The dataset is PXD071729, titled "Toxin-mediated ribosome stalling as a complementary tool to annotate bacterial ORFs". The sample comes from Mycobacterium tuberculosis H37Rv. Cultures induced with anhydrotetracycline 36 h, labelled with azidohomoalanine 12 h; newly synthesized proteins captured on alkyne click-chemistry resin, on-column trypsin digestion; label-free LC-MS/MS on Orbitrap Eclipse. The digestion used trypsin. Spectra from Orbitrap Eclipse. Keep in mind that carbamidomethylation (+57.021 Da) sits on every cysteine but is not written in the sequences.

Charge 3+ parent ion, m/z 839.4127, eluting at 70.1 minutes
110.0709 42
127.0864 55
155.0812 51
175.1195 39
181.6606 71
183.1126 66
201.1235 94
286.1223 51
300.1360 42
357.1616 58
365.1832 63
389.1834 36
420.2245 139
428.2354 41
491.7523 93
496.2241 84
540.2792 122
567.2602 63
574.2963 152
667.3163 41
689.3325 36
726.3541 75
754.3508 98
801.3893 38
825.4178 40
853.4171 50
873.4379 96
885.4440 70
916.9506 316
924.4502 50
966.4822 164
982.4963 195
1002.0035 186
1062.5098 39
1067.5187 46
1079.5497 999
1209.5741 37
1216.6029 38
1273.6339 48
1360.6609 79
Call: EVGPMAVSSANISGHPPPVDAEQAR [firm]
Modifications: none; Molecular formula: C106H170N32O37S; Mass error: +1.5 ppm; Matched intensity: 80%; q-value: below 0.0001; Protein: Putative threonylcarbamoyl-AMP synthase (Rv1301, P9WGC9)
Matched peaks:
175.12 y1
574.30 y5
885.44 y8
982.50 y9
491.75 y9^2
1079.55 y10
540.28 y10^2
1216.60 y11
1273.63 y12
1360.66 y13
873.44 y17^2
916.95 y18^2
966.48 y19^2
1002.00 y20^2
1067.52 y21^2
365.18 b4-H2O
496.22 b5-H2O
567.26 b6-H2O
201.12 a2
127.09 int. GP-CO
155.08 int. GP
286.12 int. GPM
300.14 int. PMA
357.16 int. GPMA
389.18 int. MAVS
110.07 imm. H